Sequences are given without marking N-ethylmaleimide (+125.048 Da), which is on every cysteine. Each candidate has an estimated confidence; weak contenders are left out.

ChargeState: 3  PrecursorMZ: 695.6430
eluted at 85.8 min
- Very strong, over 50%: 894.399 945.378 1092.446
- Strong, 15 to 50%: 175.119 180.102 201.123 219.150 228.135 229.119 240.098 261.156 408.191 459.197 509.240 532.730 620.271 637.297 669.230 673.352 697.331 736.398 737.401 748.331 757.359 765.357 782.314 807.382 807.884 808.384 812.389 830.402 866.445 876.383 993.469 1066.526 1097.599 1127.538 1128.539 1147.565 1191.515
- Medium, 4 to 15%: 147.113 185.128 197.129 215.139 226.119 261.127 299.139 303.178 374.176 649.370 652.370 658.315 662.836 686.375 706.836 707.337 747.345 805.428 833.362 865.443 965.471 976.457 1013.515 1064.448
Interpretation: TDSHCIYFVEQQTM[Oxidation]NK - 0.99
Modified residues: oxidation on M14; Elemental formula: C89H133N23O31S2; Precursor error: +4.4 ppm; Intensity explained: 49%; Backbone bonds with an ion: 11 of 15; Protein match: GTPase-GDP dissociation stimulator vimar (vimar, A1Z6S7); Observed mass: 2083.907 Da; Order not fixed by the main ion series: T1-C5
What each peak is: 147.113 = y1, 201.123 = internal VE-CO, 229.119 = internal VE, 261.156 = y2, 374.176 = y6-H2O 2+, 408.191 = y3, 509.240 = y4, 620.271 = y5-NH3, 637.297 = y5, 669.230 = b5, 747.345 = y6-H2O, 748.331 = y6-NH3, 765.357 = y6, 782.314 = b6, 830.402 = y7-CH4SO, 876.383 = y7-H2O, 894.399 = y7, 945.378 = b7, 993.469 = y8, 1064.448 = a8, 1092.446 = b8, 1191.515 = b9

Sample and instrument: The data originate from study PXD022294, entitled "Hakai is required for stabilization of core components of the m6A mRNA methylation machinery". The sample was obtained from Drosophila melanogaster. For digestion, trypsin was used. Data were collected with HCD fragmentation on Q Exactive Plus.